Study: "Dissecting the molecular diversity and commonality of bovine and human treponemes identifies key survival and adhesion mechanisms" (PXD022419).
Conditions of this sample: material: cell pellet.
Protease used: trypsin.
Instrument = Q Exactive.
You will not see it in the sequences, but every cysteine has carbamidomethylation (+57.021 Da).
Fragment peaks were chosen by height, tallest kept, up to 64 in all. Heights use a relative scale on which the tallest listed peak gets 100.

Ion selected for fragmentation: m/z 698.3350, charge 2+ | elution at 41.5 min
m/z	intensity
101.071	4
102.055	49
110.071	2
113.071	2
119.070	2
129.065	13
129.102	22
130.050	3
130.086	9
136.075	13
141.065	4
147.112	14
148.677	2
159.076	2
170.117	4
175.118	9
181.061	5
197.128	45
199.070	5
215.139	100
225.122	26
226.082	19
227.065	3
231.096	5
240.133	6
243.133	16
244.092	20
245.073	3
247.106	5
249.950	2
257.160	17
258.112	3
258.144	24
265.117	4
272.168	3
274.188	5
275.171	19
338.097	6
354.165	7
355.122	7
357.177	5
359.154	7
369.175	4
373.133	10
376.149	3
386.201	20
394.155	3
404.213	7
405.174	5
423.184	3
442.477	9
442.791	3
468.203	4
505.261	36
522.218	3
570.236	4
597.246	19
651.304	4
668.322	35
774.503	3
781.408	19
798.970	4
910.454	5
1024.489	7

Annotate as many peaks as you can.
a2 215.14; a1 102.06; y4 505.26; y5 668.32; b2-H2O 225.12; y2-NH3 258.14; y1-H2O 129.10; y3-H2O 386.20; int(EN) 244.09; y6 781.41; int(EN-H2O) 226.08; y2 275.17; b5-H2O 597.25; y2-H2O 257.16; b2 243.13; y1 147.11; immonium Y 136.08; int(ENE) 373.13; y1-NH3 130.09; y3 404.21; int(ENE-H2O) 355.12; int(TEQ) 359.15; b3-H2O 354.17; y8 1024.49; int(LEN) 357.18; y7 910.45; int(TE) 231.10; int(YT-H2O) 247.11; b4-H2O 468.20; immonium Q 101.07; int(YT) 265.12; y5-NH3 651.30; int(YTEQ) 522.22

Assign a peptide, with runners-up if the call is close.
ELENELYTEQK (0.99)

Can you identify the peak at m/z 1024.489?
m/z 1024.489 is labelled y8, which refers to the last 8 residues (NELYTEQK), charge 1+.

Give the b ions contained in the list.
b2.

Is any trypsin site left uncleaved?
No missed sites.